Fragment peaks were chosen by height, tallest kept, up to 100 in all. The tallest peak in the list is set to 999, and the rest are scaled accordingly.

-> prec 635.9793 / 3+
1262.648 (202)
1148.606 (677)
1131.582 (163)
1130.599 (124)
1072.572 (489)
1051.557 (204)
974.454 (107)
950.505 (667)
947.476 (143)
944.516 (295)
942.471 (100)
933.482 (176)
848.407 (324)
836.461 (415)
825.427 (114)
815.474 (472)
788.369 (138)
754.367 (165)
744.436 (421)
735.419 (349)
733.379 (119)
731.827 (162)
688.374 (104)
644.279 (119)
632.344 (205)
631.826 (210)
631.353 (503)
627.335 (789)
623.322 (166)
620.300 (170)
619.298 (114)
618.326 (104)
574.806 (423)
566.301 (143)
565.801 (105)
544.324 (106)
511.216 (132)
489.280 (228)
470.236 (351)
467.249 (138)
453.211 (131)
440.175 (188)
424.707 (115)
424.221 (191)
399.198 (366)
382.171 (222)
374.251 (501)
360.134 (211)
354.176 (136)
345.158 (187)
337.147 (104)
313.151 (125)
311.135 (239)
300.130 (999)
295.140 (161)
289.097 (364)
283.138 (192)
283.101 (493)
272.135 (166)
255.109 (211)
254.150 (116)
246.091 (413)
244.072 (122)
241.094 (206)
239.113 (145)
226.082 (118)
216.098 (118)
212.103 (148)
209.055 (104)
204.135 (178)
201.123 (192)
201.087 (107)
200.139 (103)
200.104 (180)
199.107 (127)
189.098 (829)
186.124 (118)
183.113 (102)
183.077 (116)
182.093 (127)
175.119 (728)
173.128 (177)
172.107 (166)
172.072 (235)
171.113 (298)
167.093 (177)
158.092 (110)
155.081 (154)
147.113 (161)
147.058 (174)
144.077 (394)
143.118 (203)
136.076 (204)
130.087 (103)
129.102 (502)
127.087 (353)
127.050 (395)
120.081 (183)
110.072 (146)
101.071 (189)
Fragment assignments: 300.130 (b2), 175.119 (y1), 950.505 (y8), 374.251 (y3), 283.101 (b2-NH3), 836.461 (y7), 144.077 (a1), 399.198 (b3), 470.236 (b4), 735.419 (y6), 172.072 (b1), 489.280 (y4), 382.171 (b3-NH3), 101.071 (immonium Q), 120.081 (immonium F), 933.482 (y8-NH3), 272.135 (a2), 754.367 (y13^2+), 453.211 (b4-NH3), 158.092 (y1-NH3)
Ranking:
  (cam)-NQVAM(ox)NPQNTVFDAKR (good)
Modifications: carbamidomethylation on the N-terminus and oxidation on M5
Formula: C79H128N26O27S
Precursor mass error: -0.1 ppm
Backbone bonds with an ion: 10 of 15
Protein: Heat shock 70 kDa protein 1-like (HSPA1L, A0A9L0QWJ4)
Precursor neutral mass: 1904.916 Da
Stretches of unproven order: M5-Q8, V11-F12, A14-K15

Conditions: Organism(s): Equus caballus. Embryo samples concentrated on 10K Amicon filters, short SDS-PAGE, in-gel reduction, alkylation, LysC and trypsin digestion; nano-LC on a 50 cm C18 EasySpray column coupled to a Q Exactive HF-X, data-dependent acquisition, MaxQuant analysis. Sample details: material: embryo (conceptus). Proteins were proteolysed with trypsin. Fragmentation type: HCD.